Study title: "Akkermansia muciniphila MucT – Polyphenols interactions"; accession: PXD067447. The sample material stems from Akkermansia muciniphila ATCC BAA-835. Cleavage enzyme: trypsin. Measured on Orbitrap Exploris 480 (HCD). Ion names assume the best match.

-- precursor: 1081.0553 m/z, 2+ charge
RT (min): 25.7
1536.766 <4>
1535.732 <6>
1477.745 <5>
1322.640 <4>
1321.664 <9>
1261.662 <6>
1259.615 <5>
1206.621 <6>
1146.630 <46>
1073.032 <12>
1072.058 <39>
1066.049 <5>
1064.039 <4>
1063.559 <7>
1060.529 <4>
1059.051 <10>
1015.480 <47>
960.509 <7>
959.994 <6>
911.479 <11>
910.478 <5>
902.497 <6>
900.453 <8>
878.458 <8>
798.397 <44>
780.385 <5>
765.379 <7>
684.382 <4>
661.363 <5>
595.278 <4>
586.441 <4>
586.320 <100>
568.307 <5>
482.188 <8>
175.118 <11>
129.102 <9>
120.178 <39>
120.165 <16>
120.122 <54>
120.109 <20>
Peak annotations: 1015.48 = b9, 1146.63 = y11, 1072.06 = p-H2O 2+, 175.12 = y1, 900.45 = b8, 1261.66 = y12, 902.50 = y9, 1259.62 = b11, 661.36 = y7, 1477.75 = y14, 684.38 = b6
Peptide call: ASQQLRSEDMIQISGTVAAR
Confidence: fairly confident, 90%
Mods: none | Elemental formula: C88H153N29O32S | Precursor mass error: +0.2 ppm | Matched intensity: 30% | Precursor neutral mass: 2160.096 Da